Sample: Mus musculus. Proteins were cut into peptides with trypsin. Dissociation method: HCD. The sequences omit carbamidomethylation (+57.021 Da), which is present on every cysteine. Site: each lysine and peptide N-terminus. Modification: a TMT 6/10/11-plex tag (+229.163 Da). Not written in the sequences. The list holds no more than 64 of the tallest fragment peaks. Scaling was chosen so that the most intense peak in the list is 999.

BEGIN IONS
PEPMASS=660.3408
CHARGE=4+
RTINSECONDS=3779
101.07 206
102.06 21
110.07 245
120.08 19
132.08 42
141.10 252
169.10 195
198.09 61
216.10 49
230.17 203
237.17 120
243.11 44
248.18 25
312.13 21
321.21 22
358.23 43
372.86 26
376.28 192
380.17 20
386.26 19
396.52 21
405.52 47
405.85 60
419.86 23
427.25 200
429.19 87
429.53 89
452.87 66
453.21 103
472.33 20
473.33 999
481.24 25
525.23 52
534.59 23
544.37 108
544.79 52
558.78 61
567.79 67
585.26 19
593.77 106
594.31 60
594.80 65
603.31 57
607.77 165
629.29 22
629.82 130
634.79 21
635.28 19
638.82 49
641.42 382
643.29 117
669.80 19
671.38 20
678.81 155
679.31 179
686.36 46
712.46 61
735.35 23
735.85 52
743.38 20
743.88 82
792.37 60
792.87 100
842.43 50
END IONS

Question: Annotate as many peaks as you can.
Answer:
* 376.28 = y1+ +K
* 473.33 = y2+ +P
* 237.17 = y2++
* 544.37 = y3+ +A
* 641.42 = y4+ +P
* 321.21 = y4++
* 712.46 = y5+ +A
* 358.23 = b1+ +Q
* 525.23 = b2+ +S(+79.97)
* 607.77 = b8++
* 405.52 = b8+++
* 643.29 = b9++ +A
* 429.19 = b9+++
* 678.81 = b10++ +A
* 452.87 = b10+++
* 735.35 = b11++ +I
* 792.37 = b12++ +N
* 427.25 = b2-H3PO4+
* 671.38 = b4-H3PO4+
* 558.78 = b8-H3PO4++
* 594.31 = b9-H3PO4++
* 629.82 = b10-H3PO4++
* 669.80 = b10-H2O++
* 686.36 = b11-H3PO4++
* 743.38 = b12-H3PO4++
* 141.10 = internal AP-CO
* 169.10 = internal AP
* 198.09 = internal QS-H2O
* 216.10 = internal QS
* 243.11 = internal NQ
* 380.17 = internal GNHA
* 101.07 = Q immonium
* 110.07 = H immonium
* 120.08 = F immonium
* 230.17 = whole tag
* 405.85 = b8+++ 13C
* 429.53 = b9+++ 13C
* 453.21 = b10+++ 13C
* 679.31 = b10++ 13C
* 792.87 = b12++ 13C

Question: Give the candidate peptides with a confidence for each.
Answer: QS(+79.97)PFHGNHAAINQSQAPAPK
Match probability: 99%

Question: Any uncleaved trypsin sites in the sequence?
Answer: No missed cleavages.